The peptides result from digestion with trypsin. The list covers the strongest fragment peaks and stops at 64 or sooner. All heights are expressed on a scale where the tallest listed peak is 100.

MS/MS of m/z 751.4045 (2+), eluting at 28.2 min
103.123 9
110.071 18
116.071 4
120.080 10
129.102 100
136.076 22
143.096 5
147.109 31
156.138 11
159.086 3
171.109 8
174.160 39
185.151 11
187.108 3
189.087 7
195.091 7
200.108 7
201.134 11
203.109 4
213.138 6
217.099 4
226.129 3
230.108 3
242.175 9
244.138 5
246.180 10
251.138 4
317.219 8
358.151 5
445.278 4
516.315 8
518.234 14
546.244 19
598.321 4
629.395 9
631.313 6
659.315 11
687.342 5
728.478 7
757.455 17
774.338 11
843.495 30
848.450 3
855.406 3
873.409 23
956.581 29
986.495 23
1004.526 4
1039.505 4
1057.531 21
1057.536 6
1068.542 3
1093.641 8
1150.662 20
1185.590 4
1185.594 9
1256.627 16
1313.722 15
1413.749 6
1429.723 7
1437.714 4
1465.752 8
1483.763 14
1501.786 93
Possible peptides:
1. STYGHIDVLAQAVK, 99%
Molecular formula: C67H108N18O21; Calculated mass: 1500.7936 Da; Precursor mass error: +0.5 ppm; Bond coverage: 11 of 13; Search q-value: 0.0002; Cleavage: one end was not made by the enzyme
Annotated peaks:
| m/z | ion |
|---|---|
| 246.180 | y2 |
| 317.219 | y3 |
| 445.278 | y4 |
| 516.315 | y5 |
| 629.395 | y6 |
| 843.495 | y8 |
| 956.581 | y9 |
| 1093.641 | y10 |
| 1150.662 | y11 |
| 1313.722 | y12 |
| 189.087 | b2 |
| 659.315 | b6 |
| 774.338 | b7 |
| 873.409 | b8 |
| 986.495 | b9 |
| 1057.531 | b10 |
| 1185.590 | b11 |
| 1256.627 | b12 |
| 129.102 | y1-H2O |
| 855.406 | b8-H2O |
| 358.151 | int. YGH |
| 110.071 | H immonium |
| 136.076 | Y immonium |